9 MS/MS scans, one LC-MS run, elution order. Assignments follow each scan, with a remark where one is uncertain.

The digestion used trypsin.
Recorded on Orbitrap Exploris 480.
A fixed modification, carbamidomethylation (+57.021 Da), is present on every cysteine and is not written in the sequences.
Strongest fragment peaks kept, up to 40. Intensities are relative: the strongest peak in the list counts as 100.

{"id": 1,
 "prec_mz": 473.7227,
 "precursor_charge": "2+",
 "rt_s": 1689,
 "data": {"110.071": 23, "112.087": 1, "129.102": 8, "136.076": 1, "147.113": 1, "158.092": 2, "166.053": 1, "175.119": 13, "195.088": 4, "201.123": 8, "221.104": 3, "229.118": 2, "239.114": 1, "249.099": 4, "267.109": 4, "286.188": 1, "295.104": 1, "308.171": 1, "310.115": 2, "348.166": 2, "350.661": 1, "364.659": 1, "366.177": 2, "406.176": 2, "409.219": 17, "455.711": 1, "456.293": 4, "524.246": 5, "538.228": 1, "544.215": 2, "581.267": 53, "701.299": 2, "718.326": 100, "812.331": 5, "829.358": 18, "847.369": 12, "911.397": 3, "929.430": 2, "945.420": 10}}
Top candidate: VEHGDYAR (high)
Chemical formula: C40H59N13O14
Explained peaks:
* 110.07 = H immonium
* 112.09 = R-NH3 immonium
* 136.08 = Y immonium
* 158.09 = y1-NH3
* 175.12 = y1
* 195.09 = int HG
* 201.12 = a2
* 229.12 = b2
* 239.11 = int EH-CO
* 249.10 = int EH-H2O
* 267.11 = int EH
* 310.12 = int HGD
* 348.17 = b3-H2O
* 350.66 = y6-H2O²⁺
* 366.18 = b3
* 409.22 = y3
* 524.25 = y4
* 538.23 = b5
* 581.27 = y5
* 718.33 = y6
* 829.36 = y7-H2O
* 847.37 = y7

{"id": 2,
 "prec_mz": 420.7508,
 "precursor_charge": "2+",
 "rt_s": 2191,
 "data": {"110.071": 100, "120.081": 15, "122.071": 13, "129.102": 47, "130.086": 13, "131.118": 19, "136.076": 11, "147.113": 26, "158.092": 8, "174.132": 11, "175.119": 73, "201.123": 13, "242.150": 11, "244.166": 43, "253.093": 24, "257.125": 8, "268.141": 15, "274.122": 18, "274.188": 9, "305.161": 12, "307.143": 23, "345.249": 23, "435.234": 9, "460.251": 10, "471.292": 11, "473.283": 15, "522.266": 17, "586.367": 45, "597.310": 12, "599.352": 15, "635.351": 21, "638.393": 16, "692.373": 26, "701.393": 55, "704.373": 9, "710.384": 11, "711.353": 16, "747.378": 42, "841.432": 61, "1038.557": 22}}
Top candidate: LQQAGVPK (fairly high)
Chemical formula: C37H65N11O11
Explained peaks:
* 129.10 = y1-H2O
* 130.09 = y1-NH3
* 147.11 = y1
* 242.15 = b2
* 244.17 = y2
* 471.29 = y5
* 599.35 = y6
* 710.38 = y7-NH3

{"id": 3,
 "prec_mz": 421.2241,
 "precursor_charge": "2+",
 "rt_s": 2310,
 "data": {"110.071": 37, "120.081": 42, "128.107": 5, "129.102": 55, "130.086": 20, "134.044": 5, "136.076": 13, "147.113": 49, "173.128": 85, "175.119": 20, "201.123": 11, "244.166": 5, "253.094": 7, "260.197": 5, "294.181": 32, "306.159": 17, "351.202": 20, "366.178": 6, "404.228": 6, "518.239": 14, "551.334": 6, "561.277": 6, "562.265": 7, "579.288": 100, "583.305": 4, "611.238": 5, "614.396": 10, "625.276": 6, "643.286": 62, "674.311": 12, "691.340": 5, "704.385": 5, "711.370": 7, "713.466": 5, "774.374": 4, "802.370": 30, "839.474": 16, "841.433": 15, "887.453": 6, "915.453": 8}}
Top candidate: HDLLSEK (fairly high)
Chemical formula: C36H60N10O13
Explained peaks:
* 110.07 = H immonium
* 129.10 = y1-H2O
* 130.09 = y1-NH3
* 147.11 = y1
* 253.09 = b2
* 366.18 = b3
* 704.39 = y6

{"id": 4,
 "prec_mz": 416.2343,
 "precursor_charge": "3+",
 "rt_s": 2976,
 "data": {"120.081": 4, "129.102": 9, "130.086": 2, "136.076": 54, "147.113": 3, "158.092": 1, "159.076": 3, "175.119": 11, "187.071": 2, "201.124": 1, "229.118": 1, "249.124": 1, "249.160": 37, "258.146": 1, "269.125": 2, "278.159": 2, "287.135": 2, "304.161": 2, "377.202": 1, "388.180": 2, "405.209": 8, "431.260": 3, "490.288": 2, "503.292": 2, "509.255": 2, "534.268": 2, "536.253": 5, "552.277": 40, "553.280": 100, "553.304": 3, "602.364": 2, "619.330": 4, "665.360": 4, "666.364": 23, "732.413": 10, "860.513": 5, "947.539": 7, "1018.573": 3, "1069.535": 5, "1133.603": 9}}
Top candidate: IDASKLELTEK (fairly high)
Chemical formula: C54H95N13O20
Explained peaks:
* 129.10 = y1-H2O
* 130.09 = y1-NH3
* 147.11 = y1
* 201.12 = a2
* 229.12 = b2
* 258.15 = b5²⁺
* 377.20 = y3
* 490.29 = y4
* 619.33 = y5
* 732.41 = y6
* 860.51 = y7
* 947.54 = y8
* 1018.57 = y9
* 1133.60 = y10

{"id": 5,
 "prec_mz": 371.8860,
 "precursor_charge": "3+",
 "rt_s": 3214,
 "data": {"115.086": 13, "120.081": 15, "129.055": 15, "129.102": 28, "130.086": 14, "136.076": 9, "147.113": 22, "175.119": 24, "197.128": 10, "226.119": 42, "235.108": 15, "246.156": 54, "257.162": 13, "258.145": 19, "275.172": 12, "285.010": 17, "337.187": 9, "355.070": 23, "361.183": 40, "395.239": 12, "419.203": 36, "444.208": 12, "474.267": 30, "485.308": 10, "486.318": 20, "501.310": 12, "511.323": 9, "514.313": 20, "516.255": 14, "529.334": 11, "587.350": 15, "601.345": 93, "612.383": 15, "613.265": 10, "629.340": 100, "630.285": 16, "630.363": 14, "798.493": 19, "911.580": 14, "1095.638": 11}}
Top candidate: DFRPIIPQK (high)
Chemical formula: C52H84N14O13
Explained peaks:
* 120.08 = F immonium
* 129.10 = y1-H2O
* 130.09 = y1-NH3
* 147.11 = y1
* 235.11 = a2
* 257.16 = y2-H2O
* 258.15 = y2-NH3
* 275.17 = y2
* 419.20 = b3
* 485.31 = y4
* 514.31 = int FRPI
* 516.26 = b4
* 601.35 = a5
* 629.34 = b5

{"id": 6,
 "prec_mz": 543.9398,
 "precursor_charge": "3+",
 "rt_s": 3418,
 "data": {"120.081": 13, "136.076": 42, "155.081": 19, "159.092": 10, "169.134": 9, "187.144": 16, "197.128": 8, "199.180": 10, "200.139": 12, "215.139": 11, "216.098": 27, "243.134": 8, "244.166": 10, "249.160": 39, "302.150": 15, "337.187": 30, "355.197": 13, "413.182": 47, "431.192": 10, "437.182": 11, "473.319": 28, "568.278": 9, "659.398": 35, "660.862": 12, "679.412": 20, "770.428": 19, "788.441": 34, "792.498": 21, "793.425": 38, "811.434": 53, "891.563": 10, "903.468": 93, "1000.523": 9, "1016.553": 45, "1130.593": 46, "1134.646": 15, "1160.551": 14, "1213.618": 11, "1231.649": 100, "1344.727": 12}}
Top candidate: LLNECFEEHLVAR (low)
Explained peaks:
* 120.08 = F immonium
* 199.18 = a2
* 1000.52 = y8
* 1160.55 = y9

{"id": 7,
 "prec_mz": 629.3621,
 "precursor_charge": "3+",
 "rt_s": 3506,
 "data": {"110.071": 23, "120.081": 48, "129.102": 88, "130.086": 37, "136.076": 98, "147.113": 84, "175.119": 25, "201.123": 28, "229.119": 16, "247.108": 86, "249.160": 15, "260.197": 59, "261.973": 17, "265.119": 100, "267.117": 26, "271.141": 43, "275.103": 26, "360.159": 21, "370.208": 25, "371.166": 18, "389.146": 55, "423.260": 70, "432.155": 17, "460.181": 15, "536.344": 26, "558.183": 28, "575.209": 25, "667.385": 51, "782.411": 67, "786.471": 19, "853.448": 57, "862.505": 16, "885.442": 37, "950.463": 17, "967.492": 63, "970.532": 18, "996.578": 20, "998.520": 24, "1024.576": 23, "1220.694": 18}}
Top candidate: KKFRPFGYPVIAFTSK (fairly high)
Chemical formula: C93H140N22O20
Explained peaks:
* 120.08 = F immonium
* 129.10 = b2²⁺
* 130.09 = y1-NH3
* 136.08 = Y immonium
* 147.11 = y1
* 786.47 = b6-H2O
* 862.51 = y8
* 996.58 = a8
* 1024.58 = b8
* 1220.69 = b10

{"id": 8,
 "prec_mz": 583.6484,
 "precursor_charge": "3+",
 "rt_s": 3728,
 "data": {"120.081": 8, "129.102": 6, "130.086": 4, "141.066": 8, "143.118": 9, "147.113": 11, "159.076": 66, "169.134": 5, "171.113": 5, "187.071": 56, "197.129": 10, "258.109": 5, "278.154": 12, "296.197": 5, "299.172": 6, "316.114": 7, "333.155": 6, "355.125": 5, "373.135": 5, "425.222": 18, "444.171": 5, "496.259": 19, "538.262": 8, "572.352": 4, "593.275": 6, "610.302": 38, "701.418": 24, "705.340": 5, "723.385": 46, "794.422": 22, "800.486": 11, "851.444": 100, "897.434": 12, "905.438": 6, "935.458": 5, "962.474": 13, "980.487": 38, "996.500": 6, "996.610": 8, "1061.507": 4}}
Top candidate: VVHIADGENIENLLGR (low)
Explained peaks:
* 572.35 = y5
* 935.46 = b9
Probable co-eluting peptide: DAEGALNAFMK (2+), giving y1 147.11, b2 187.07, y2 278.15, b3 316.11, b4 373.14, y3 425.22, b5 444.17, y4 496.26, y5 610.30, y6 723.39, y7 794.42, y8 851.44, y9 980.49

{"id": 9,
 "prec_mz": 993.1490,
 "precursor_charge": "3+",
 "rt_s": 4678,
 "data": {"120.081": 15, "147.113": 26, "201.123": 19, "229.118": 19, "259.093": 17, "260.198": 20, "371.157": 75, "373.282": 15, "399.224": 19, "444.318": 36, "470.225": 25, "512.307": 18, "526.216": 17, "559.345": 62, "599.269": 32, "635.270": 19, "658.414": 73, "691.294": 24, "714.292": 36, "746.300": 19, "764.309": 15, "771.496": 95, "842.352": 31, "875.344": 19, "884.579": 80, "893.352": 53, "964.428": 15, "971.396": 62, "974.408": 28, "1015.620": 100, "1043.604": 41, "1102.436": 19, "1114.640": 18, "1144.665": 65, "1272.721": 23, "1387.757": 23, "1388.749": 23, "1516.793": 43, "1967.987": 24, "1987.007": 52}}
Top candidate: EVEEGFSDVPSADVEDQEMLLVDALIK (high)
Chemical formula: C129H205N29O49S
Explained peaks:
* 120.08 = F immonium
* 147.11 = y1
* 201.12 = a2
* 229.12 = b2
* 259.09 = int EE
* 260.20 = y2
* 371.16 = int PSAD
* 373.28 = y3
* 399.22 = int LVDA
* 444.32 = y4
* 470.23 = int PSADV
* 526.22 = b5-H2O
* 559.35 = y5
* 599.27 = int PSADVE
* 658.41 = y6
* 691.29 = b6
* 771.50 = y7
* 875.34 = b8-H2O
* 884.58 = y8
* 893.35 = b8
* 974.41 = b9-H2O
* 1015.62 = y9
* 1144.67 = y10
* 1272.72 = y11
* 1387.76 = y12
* 1388.75 = y12 13C
* 1516.79 = y13
* 1967.99 = y18-H2O